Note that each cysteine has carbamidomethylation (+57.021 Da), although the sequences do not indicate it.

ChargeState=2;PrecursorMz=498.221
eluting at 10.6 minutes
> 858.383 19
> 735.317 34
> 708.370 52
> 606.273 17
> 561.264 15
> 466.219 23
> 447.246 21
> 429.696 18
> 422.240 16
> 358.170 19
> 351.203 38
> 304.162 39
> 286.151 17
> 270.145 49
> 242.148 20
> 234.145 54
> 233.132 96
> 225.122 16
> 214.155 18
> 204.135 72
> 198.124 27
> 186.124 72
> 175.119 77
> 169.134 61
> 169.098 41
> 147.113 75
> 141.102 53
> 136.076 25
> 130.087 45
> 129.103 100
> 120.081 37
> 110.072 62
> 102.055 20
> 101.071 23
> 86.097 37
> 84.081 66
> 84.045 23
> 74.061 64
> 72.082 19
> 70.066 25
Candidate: M(ox)IEDQESK
Estimated confidence: 0.99
Monoisotopic mass: 994.4277 Da; Matched intensity: 38%; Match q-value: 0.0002; From protein: F-actin-capping protein subunit beta (cap-2, P34686); Taxon: Caenorhabditis elegans; Observed mass: 994.427 Da
Fragment assignments: y1 (147.11), y2 (234.15), y5 (606.27), y6 (735.32), y1-18 (129.10), y1-17 (130.09), a2 (233.13), p-64^2 (466.22), Imm-E-18 (84.05), Imm-K-17 (84.08), Imm-L/I (86.10), Imm-Q (101.07), Imm-E (102.06)

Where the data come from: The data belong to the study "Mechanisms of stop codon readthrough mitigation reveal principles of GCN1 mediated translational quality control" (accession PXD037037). The study covers Caenorhabditis elegans and Homo sapiens. Proteolytic enzyme: trypsin. Measured on Q Exactive HF (HCD).